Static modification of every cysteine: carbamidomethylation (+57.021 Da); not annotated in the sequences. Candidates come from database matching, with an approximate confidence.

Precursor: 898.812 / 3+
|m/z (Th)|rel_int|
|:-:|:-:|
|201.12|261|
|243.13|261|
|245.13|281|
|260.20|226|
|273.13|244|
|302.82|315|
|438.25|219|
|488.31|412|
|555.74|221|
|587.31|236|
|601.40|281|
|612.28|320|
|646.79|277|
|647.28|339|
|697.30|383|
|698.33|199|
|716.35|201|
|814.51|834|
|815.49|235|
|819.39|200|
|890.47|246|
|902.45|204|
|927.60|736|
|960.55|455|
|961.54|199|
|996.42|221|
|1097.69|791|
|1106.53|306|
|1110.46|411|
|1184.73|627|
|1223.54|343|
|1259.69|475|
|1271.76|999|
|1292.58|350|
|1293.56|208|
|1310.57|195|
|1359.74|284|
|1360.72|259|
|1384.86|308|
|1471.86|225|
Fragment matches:
201.12  int(SI)
243.13  int(LE)
260.20  y2
488.31  y4
555.74  b11++
601.40  y5
612.28  b12++
646.79  b13-H2O++
647.28  b13-NH3++
697.30  b7
814.51  y7
927.60  y8
996.42  b10
1097.69  y10
1110.46  b11
1184.73  y11
1223.54  b12
1271.76  y12
1292.58  b13-H2O
1293.56  b13-NH3
1310.57  b13
1384.86  y13
1471.86  y14
Match: GASIAHCPN[Deamidated]SNLSLSSGLLNVLEVLK
Est. probability: 0.80
Alternatives: GASIAHCPNSN[Deamidated]LSLSSGLLNVLEVLK (prob. 0.15)
Too few site-determining ions to place the modification firmly.
Neutral mass: 2693.414 Da

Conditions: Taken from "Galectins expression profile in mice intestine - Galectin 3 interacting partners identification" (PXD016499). The sample was prepared from Mus musculus. The sample: strain: C57BL/6; material: jejunum enterocytes. Proteolysis was carried out with trypsin. Peptides were fragmented with HCD.